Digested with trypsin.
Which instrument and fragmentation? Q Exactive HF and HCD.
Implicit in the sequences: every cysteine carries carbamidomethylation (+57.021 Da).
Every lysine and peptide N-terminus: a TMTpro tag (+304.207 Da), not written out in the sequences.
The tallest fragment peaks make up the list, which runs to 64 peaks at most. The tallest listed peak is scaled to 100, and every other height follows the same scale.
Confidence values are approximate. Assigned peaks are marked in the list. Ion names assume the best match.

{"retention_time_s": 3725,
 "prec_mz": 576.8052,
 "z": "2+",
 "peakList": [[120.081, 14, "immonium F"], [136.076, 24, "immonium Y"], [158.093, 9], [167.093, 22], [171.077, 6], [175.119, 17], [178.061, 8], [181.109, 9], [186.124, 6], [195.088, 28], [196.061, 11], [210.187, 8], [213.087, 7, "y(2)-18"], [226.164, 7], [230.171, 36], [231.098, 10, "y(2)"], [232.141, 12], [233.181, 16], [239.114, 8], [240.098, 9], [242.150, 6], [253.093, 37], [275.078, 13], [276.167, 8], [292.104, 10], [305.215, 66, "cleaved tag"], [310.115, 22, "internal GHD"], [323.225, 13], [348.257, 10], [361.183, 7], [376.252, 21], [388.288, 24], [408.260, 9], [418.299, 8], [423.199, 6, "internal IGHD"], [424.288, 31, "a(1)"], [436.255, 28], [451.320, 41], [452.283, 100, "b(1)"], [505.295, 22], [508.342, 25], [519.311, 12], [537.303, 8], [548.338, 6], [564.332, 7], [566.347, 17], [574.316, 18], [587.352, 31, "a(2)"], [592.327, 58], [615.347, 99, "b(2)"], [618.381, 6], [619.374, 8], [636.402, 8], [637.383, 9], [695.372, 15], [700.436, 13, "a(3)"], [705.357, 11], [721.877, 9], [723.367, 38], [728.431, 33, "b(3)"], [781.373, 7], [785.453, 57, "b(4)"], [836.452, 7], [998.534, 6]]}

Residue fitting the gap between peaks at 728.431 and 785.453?
Here the gap is 57.022, a match for glycine (G) with its residue mass of 57.021.

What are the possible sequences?
FYIGHDP
ID confidence: 90%
Lower-ranked matches: none in contention
Likely interfering peptide: AESMLQQADK, 3+, precursor 576.99. Ions: 451.32 = y(1), 505.30 = b(2), 566.35 = y(2), 592.33 = b(3), 637.38 = y(3), 723.37 = b(4), 836.45 = b(5)